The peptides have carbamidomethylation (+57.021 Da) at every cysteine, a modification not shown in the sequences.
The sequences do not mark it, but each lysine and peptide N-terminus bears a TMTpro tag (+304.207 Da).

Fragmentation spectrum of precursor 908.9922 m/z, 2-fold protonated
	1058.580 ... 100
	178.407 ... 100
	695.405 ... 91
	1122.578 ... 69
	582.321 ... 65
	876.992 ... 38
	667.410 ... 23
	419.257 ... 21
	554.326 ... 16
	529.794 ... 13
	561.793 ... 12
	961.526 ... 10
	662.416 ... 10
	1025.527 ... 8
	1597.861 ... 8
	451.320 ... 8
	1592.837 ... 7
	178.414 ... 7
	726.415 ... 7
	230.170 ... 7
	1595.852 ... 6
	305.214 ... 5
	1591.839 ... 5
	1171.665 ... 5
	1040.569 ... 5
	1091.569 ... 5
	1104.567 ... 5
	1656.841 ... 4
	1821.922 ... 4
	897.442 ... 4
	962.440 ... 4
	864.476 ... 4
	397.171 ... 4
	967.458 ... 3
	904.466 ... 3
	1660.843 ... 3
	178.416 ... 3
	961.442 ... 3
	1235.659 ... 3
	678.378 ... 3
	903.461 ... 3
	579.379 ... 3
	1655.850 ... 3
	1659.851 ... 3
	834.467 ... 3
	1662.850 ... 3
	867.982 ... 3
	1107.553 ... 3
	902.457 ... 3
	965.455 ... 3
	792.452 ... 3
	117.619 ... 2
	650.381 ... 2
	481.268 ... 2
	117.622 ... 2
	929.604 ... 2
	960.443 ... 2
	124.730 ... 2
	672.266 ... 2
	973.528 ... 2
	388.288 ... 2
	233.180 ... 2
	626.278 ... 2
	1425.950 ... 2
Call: NYIPPSDM[Oxidation]QK [0.99]
Elemental formula: C68[13C]14H131N15[15N]4O24S | Calculated mass: 1815.9686 Da | Error: +0.7 ppm | Explained intensity: 70% | Backbone bonds with an ion: 7 of 9 | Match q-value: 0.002 | Taxon: Homo sapiens | Neutral mass: 1815.970 Da | Order not shown by the fragments: P5-D7
Peaks accounted for:
	1058.580 ... 100 [y7-CH4SO]
	178.407 ... 100 [n/a]
	695.405 ... 91 [b3]
	1122.578 ... 69 [y7]
	582.321 ... 65 [b2]
	876.992 ... 38 [precursor-CH4SO 2+]
	667.410 ... 23 [a3]
	419.257 ... 21 [b1]
	554.326 ... 16 [a2]
	529.794 ... 13 [y7-CH4SO 2+]
	561.793 ... 12 [y7 2+]
	961.526 ... 10 [y6-CH4SO]
	662.416 ... 10 [y3-CH4SO]
	1025.527 ... 8 [y6]
	1597.861 ... 8 [n/a]
	451.320 ... 8 [y1]
	1592.837 ... 7 [n/a]
	178.414 ... 7 [n/a]
	726.415 ... 7 [y3]
	230.170 ... 7 [n/a]
	1595.852 ... 6 [n/a]
	305.214 ... 5 [tag ion]
	1591.839 ... 5 [n/a]
	1171.665 ... 5 [y8-CH4SO]
	1040.569 ... 5 [n/a]
	1091.569 ... 5 [b7]
	1104.567 ... 5 [y7-H2O]
	1656.841 ... 4 [n/a]
	1821.922 ... 4 [n/a]
	897.442 ... 4 [n/a]
	962.440 ... 4 [n/a]
	864.476 ... 4 [y5-CH4SO]
	397.171 ... 4 [int PPSD]
	967.458 ... 3 [n/a]
	904.466 ... 3 [n/a]
	1660.843 ... 3 [n/a]
	178.416 ... 3 [n/a]
	961.442 ... 3 [n/a]
	1235.659 ... 3 [y8]
	678.378 ... 3 [b3-NH3]
	903.461 ... 3 [n/a]
	579.379 ... 3 [y2]
	1655.850 ... 3 [n/a]
	1659.851 ... 3 [n/a]
	834.467 ... 3 [n/a]
	1662.850 ... 3 [n/a]
	867.982 ... 3 [n/a]
	1107.553 ... 3 [n/a]
	902.457 ... 3 [n/a]
	965.455 ... 3 [n/a]
	792.452 ... 3 [b4]
	117.619 ... 2 [n/a]
	650.381 ... 2 [n/a]
	481.268 ... 2 [n/a]
	117.622 ... 2 [n/a]
	929.604 ... 2 [n/a]
	960.443 ... 2 [n/a]
	124.730 ... 2 [n/a]
	672.266 ... 2 [int PPSDM[Oxidation]Q]
	973.528 ... 2 [n/a]
	388.288 ... 2 [n/a]
	233.180 ... 2 [n/a]
	626.278 ... 2 [n/a]
	1425.950 ... 2 [n/a]

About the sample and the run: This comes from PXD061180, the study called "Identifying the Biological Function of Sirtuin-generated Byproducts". Source organism: Homo sapiens. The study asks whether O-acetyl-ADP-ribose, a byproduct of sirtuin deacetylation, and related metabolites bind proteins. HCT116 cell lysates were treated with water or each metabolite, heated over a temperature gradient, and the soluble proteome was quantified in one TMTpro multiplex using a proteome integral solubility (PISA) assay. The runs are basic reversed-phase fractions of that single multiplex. Conditions of this sample: strain: HCT116; material: cell lysate; extract: soluble fraction after 48-58 °C heat gradient; multiplexed treatments: water control, O-acetyl-ADP-ribose, ADP-ribose, nicotinamide, NAD, AMP (1 mM each). Protease for the digest: trypsin. Spectra from Orbitrap Fusion Lumos, fragmentation method HCD.